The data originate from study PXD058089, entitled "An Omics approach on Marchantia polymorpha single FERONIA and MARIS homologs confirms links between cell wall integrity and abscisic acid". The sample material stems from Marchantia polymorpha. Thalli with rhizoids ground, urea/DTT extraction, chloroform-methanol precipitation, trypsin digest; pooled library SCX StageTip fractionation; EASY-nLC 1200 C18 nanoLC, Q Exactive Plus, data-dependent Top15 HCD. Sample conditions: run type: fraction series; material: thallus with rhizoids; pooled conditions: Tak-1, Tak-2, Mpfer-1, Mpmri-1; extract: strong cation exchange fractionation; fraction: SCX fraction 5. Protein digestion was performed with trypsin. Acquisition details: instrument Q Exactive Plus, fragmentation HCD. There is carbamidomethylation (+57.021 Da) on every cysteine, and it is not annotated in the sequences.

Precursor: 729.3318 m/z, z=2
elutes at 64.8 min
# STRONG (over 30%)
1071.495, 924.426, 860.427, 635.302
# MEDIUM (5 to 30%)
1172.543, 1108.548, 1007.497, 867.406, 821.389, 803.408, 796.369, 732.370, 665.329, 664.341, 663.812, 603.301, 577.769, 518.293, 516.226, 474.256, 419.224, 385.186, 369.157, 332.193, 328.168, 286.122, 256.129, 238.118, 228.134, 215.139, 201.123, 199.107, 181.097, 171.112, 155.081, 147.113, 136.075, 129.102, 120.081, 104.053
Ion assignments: 147.113 (y1), 332.193 (y3), 419.224 (y4), 518.293 (y5), 665.329 (y6), 796.369 (y7), 867.406 (y8), 924.426 (y9), 1071.495 (y10), 1172.543 (y11), 635.302 (y12++), 663.812 (y13++), 286.122 (b3), 129.102 (y1-H2O), 732.370 (y7-CH4SO), 803.408 (y8-CH4SO), 860.427 (y9-CH4SO), 1007.497 (y10-CH4SO), 1108.548 (y11-CH4SO), 577.769 (y11-H2O++), 603.301 (y12-CH4SO++), 369.157 (b4-H2O), 516.226 (b5-H2O), 155.081 (GP internal), 171.112 (PT-CO internal), 181.097 (PT-H2O internal), 199.107 (PT internal), 238.118 (GPT-H2O internal), 256.129 (GPT internal), 104.053 (immonium M), 120.081 (immonium F)
Putative IDs: {"MGPTFGAMM[Oxidation]VSGQK": "95%"}
Modifications: oxidation on M9
Precursor mass error: -1.5 ppm
Share of listed intensity explained: 88%
Backbone bonds with an ion: 12 of 13
Protein's organism: Marchantia polymorpha